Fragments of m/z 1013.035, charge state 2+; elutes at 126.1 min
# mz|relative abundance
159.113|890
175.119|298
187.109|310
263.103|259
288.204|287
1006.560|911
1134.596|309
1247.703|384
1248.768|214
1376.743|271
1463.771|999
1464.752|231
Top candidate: SVFDLSELQAEYILELR
Reliability: confident
Modified residues: none; Intensity explained: 86%; Cleavages seen: 7 of 16; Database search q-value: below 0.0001; Order not shown by the fragments: S1-V2, F3-L5, L8-Q9, A10-E15
Ions assigned:
ion	m/z
a2	159.113
y1	175.119
b2	187.109
int(FD)	263.103
y2	288.204
y8	1006.560
y10	1247.703
y11	1376.743
y12	1463.771

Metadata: The sample is from Microbacterium sp. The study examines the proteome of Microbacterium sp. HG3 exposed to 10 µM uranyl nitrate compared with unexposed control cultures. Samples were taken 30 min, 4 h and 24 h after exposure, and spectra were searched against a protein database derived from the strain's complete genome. Protease used: trypsin. Instrument for these spectra: Q Exactive HF.